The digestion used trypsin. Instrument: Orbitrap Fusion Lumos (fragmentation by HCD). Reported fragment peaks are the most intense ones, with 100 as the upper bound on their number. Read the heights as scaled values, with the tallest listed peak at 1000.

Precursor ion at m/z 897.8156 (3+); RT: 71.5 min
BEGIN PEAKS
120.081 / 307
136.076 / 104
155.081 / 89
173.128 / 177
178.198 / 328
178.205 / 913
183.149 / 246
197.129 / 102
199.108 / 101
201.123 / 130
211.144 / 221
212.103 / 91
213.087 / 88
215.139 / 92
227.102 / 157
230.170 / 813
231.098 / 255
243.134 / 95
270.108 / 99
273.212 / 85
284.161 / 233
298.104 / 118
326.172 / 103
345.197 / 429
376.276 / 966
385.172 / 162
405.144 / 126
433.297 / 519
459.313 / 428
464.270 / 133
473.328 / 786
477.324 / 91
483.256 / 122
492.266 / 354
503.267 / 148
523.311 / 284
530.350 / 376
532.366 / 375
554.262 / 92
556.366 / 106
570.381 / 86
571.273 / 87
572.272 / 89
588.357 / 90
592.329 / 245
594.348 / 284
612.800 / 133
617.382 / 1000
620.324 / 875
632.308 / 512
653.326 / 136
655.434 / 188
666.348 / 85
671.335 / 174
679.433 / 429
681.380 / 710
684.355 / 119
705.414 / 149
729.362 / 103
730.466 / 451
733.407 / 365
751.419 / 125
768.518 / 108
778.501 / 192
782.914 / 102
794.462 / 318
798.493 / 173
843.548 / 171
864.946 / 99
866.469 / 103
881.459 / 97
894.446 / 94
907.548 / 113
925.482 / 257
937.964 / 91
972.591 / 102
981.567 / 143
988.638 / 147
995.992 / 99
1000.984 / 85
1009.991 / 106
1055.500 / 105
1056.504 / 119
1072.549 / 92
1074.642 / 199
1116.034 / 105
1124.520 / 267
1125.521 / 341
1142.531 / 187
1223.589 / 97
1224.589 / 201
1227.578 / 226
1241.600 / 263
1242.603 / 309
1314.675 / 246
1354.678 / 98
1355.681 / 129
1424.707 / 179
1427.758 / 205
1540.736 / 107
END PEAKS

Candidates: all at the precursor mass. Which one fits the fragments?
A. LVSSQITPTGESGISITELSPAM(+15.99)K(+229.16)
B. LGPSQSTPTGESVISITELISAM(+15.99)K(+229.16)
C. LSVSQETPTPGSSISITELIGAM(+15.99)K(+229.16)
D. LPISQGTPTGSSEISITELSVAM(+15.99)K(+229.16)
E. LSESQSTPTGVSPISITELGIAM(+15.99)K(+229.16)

The peptide is LGPSQSTPTGESVISITELISAM(+15.99)K(+229.16) (B).

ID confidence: 0.99
Fragment matches: intact tag at 230.170; y1 at 376.276; int(PTGE) at 385.172; y2-CH4SO at 459.313; b5 at 483.256; y2 at 523.311; y3-CH4SO at 530.350; int(PTGESV) at 571.273; y3 at 594.348; y4-CH4SO at 617.382; b7-H2O at 653.326; b7 at 671.335; y4 at 681.380; y5-CH4SO at 730.466; y5 at 794.462; y6-CH4SO at 843.548; y6 at 907.548; y7-CH4SO at 972.591; b11 at 1055.500; b11 M+1 at 1056.504; b12-H2O at 1124.520; b12-H2O M+1 at 1125.521; b12 at 1142.531; b13-H2O at 1223.589; b13 at 1241.600; b13 M+1 at 1242.603; b14 at 1354.678; b14 M+1 at 1355.681